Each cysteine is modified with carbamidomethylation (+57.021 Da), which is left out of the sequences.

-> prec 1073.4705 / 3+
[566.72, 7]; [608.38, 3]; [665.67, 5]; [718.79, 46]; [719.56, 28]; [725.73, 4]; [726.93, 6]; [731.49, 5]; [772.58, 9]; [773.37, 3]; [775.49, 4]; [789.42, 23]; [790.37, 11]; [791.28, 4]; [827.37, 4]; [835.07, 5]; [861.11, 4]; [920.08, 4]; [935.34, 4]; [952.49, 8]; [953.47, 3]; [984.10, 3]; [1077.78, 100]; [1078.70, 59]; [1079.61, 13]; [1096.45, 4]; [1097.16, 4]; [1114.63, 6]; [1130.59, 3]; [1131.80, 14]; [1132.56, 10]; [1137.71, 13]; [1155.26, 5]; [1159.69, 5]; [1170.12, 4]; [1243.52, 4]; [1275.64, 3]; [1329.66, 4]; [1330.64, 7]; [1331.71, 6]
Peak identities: 789.42 (y7+), 952.49 (y8+), 772.58 (y7-NH3+), 1077.78 (y20-H2O++), 790.37 (y7+ isotope), 953.47 (y8+ isotope)
Candidate peptides: {"M[+15.9949]VQDDDAAQGVISASASNLDDFYPAEEDTK": "60%", "other": "40%"}
Observed mass: 3217.390 Da

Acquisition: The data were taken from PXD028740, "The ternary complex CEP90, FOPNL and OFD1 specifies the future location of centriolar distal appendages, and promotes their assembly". This one is from Homo sapiens. Proteolytic enzyme: trypsin. Peptides were fragmented with CID and the spectra were recorded on Orbitrap Fusion. MS2 resolution: low (0.5 m/z tolerance).